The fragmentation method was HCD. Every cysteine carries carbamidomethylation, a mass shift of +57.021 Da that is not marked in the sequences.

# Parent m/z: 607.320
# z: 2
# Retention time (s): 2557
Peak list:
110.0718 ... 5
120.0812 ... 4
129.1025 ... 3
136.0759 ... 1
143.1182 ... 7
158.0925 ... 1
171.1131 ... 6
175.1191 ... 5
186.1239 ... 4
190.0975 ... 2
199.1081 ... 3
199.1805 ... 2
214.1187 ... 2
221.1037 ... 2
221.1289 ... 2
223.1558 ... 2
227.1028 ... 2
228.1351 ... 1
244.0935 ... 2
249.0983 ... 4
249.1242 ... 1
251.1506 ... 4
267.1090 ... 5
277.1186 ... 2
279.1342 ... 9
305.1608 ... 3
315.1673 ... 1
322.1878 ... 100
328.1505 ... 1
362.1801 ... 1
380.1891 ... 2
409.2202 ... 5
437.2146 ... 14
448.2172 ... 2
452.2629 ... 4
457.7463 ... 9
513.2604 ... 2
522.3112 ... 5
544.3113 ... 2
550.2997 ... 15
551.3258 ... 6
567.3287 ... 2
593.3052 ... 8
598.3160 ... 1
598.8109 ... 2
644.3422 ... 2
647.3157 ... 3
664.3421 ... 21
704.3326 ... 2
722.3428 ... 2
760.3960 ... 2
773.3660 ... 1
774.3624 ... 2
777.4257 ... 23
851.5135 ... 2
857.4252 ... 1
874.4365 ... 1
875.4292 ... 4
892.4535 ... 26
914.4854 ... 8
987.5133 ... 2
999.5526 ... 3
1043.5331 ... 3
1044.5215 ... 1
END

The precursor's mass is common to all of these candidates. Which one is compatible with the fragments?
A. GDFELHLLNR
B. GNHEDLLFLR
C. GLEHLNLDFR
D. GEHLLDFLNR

GLEHLNLDFR, listed as C. The counts of b and y ions that match are 1 for A, 1 for B, 11 for C and 5 for D.

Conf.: high, 99%
Fragment matches:
110.0718 → H immonium
120.0812 → F immonium
143.1182 → a2+
158.0925 → y1-NH3+
171.1131 → b2+
175.1191 → y1+
223.1558 → int(HL-CO)
228.1351 → int(LN)
249.0983 → int(EH-H2O)
251.1506 → int(HL)
267.1090 → int(EH)
305.1608 → y2-NH3+
322.1878 → y2+
409.2202 → a4+
437.2146 → b4+
457.7463 → y7++
513.2604 → y8-H2O++
550.2997 → b5+
598.3160 → precursor-H2O++
598.8109 → precursor-NH3++
647.3157 → b6-NH3+
664.3421 → b6+
760.3960 → b7-NH3+
777.4257 → b7+
874.4365 → b8-H2O+
875.4292 → b8-NH3+
892.4535 → b8+
914.4854 → y7+
1043.5331 → y8+